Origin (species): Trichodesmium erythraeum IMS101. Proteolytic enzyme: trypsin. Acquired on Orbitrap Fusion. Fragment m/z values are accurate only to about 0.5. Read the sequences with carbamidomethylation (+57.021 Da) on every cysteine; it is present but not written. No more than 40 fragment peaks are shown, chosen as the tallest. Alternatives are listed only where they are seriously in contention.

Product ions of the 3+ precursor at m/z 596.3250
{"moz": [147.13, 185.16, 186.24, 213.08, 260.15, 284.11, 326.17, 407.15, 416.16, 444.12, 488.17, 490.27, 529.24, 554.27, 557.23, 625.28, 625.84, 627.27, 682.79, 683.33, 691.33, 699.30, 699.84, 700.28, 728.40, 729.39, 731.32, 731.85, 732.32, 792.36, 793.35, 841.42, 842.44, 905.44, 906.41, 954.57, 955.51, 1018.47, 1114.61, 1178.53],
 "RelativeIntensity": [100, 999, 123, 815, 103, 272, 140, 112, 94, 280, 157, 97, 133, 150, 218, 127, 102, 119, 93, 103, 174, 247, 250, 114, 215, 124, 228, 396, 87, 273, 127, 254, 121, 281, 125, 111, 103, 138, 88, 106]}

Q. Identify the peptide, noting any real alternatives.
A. VILPDACILTHFM(ox)LK (99%)

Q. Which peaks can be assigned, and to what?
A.
  147.13 y1
  260.15 y2
  407.15 y3
  554.27 y4
  691.33 y5
  792.36 y6
  905.44 y7
  1018.47 y8
  1178.53 y9
  625.28 y10 2+
  683.33 y11 2+
  731.85 y12 2+
  488.17 y12 3+
  213.08 b2
  326.17 b3
  185.16 a2
  793.35 y6 M+1
  906.41 y7 M+1